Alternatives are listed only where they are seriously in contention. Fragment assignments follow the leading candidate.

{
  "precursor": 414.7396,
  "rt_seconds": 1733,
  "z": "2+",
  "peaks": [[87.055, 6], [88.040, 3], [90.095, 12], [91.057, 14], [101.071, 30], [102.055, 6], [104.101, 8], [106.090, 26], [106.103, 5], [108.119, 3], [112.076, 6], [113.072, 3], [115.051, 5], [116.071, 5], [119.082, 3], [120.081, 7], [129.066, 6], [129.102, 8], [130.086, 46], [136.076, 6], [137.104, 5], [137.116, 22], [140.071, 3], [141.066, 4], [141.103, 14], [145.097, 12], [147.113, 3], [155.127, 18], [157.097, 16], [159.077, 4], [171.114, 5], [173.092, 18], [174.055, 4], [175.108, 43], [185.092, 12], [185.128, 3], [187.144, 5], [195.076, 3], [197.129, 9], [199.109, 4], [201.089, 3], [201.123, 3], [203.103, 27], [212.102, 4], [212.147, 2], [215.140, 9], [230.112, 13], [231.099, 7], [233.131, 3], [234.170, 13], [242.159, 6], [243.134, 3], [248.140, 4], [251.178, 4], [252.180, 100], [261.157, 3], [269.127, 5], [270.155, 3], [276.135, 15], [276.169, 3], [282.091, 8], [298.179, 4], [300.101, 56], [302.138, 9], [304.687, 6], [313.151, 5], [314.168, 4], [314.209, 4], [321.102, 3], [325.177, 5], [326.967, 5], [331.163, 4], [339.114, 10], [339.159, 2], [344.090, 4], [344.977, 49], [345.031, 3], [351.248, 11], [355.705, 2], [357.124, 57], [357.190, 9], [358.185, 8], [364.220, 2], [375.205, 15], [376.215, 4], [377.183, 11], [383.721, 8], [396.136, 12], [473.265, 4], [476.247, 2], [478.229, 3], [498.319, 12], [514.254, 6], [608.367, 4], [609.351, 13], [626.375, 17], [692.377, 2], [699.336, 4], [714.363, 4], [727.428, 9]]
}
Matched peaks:
  155.13 y1
  252.18 y2
  351.25 y3
  498.32 y4
  626.38 y5
  727.43 y6
  364.22 y6++
  203.10 b2
  331.16 b3
  478.23 b4
  137.12 y1-H2O
  234.17 y2-H2O
  609.35 y5-NH3
  355.71 y6-NH3++
  185.09 b2-H2O
  313.15 b3-H2O
  175.11 a2
  375.21 internal QFV
  377.18 internal TQF
  101.07 imm Q
  120.08 imm F
Candidate peptides:
1. TTQFVPK(+8.01), probability 0.99
Mods: a heavy SILAC label on K7 | Calculated monoisotopic mass: 827.4633 Da | Backbone bonds with an ion: 6 of 6 | Source protein: Sentrin-specific protease 2 (SENP2, Q9HC62) | Residues: 265-271 | Measured neutral mass: 827.465 Da

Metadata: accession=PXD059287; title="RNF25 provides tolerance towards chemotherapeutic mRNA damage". The sample was taken from Homo sapiens. Recorded for this sample: strain: HAP1; material: cells; dose: 5 µM; time: 4 hours; extract: diGly (ubiquitin remnant) peptide enrichment. The sample was digested using trypsin. MS2 spectra: HCD, acquired on Q Exactive Plus.